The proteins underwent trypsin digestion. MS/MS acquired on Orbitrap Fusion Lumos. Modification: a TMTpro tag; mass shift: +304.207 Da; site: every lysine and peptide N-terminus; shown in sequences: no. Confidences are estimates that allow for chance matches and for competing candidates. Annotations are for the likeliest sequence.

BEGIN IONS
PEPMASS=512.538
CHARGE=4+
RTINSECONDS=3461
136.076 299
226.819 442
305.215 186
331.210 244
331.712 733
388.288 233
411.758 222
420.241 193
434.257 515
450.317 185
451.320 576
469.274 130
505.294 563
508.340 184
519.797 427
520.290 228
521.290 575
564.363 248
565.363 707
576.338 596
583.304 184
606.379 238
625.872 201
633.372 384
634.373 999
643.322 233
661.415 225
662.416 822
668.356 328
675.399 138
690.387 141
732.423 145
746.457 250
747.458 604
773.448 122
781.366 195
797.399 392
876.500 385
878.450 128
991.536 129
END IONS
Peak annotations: 411.76 -> y4^2; 469.27 -> y5^2 +D; 519.80 -> y6^2 +T; 576.34 -> y7^2 +L; 625.87 -> y8^2 +V; 690.39 -> y9^2 +E; 434.26 -> b1 +E; 505.29 -> b2 +A; 668.36 -> b3 +Y; 797.40 -> b4 +E; 878.45 -> b5-H2O; 991.54 -> b6-H2O; 136.08 -> Y immonium; 305.22 -> cleaved tag
Rank 1: EAYEVLTDSQKR, probability 99%
Modified residues: only the fixed ones
Explained intensity: 31%
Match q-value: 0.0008
Neutral mass: 2046.123 Da